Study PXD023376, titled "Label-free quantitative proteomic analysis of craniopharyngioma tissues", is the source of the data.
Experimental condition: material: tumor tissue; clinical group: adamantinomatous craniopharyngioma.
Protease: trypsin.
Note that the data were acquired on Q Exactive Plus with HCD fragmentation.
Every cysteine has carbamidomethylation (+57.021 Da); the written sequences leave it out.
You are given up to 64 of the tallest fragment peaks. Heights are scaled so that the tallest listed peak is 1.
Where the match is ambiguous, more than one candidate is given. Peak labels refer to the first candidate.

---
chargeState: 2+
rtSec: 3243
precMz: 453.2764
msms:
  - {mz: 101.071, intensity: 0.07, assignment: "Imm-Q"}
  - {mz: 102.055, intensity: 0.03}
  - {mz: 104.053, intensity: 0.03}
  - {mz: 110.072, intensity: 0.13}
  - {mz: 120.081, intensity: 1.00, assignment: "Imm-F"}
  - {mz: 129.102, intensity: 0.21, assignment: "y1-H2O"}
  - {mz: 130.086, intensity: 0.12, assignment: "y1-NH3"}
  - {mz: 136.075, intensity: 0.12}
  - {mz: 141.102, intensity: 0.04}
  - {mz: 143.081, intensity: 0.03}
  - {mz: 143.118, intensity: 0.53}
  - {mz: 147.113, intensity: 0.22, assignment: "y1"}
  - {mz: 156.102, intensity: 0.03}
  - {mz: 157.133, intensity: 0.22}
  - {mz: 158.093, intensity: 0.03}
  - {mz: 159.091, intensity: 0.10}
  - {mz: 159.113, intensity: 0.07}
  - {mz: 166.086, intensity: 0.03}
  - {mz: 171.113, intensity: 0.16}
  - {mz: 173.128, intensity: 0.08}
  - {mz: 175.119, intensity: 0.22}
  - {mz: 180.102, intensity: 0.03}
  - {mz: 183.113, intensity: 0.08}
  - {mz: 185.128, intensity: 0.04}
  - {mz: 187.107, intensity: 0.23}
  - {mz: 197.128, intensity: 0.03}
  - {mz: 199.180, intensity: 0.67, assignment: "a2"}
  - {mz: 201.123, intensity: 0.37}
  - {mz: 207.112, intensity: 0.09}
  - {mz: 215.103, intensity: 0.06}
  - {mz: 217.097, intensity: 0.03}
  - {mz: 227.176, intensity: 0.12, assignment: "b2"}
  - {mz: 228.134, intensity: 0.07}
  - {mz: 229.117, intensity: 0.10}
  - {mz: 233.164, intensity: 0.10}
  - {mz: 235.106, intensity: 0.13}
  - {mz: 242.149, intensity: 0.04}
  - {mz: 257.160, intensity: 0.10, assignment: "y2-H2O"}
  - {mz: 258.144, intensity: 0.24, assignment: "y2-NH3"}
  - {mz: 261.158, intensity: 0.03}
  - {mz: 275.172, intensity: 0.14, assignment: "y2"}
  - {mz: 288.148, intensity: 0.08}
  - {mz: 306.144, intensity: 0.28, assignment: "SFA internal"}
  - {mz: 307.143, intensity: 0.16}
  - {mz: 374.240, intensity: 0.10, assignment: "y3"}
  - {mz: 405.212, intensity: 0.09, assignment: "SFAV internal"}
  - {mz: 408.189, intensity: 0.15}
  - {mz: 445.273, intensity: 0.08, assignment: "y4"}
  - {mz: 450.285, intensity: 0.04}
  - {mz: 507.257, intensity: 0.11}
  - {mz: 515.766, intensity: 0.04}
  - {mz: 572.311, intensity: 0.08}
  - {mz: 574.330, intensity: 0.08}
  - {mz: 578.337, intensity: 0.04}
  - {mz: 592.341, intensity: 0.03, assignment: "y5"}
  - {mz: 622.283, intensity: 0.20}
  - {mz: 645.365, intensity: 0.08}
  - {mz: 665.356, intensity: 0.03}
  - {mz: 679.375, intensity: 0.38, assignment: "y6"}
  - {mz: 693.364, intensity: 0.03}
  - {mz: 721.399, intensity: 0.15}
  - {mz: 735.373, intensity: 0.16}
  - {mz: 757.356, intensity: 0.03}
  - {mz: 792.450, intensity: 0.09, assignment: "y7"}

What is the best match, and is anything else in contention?
IISFAVQK, probability 99%
Apparently also in the isolation window: GLLDVTCK (2+), giving b2 171.113, y2 307.143, y3 408.189, y4 507.257, y5 622.283, y6 735.373